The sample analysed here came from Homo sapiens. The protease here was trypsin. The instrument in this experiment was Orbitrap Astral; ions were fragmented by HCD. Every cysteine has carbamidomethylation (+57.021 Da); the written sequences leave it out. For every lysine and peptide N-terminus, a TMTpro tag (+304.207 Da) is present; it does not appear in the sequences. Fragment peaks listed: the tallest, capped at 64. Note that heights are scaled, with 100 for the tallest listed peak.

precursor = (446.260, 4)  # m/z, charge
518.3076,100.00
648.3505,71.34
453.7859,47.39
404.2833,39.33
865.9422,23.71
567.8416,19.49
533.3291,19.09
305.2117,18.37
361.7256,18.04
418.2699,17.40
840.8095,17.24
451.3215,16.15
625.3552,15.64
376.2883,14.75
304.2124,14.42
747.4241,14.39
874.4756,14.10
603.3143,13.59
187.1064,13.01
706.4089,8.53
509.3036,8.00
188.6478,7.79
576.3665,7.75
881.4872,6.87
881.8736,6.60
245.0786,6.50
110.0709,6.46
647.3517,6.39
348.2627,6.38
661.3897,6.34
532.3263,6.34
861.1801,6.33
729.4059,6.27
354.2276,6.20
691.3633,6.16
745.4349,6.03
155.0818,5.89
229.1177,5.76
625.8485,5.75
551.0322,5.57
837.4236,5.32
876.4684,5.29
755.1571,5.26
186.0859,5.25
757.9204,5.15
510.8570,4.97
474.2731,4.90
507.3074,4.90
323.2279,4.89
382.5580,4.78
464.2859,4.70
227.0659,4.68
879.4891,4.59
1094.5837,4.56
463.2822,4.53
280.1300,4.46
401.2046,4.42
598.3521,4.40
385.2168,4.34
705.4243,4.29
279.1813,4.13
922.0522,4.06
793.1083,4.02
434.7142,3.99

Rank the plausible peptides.
1. VEDVEALDRK [0.99]

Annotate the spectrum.
y(6)^2 (518.3076) | b(3) (648.3505) | y(5)^2 (453.7859) | b(1) (404.2833) | y(7)^2 (567.8416) | b(2) (533.3291) | intact tag (305.2117) | y(3)^2 (361.7256) | y(4)^2 (418.2699) | y(1) (451.3215) | y(8)^2 (625.3552) | a(1) (376.2883) | y(2)^2 (304.2124) | b(4) (747.4241) | y(6)-H2O^2 (509.3036) | b(4)-H2O (729.4059) | int(VE) (229.1177) | b(5) (876.4684) | int(LDR) (385.2168) | y(3)-NH3 (705.4243) | y(4)^3 (279.1813)

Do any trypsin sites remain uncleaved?
Cleavage was missed after R9, for a total of 1.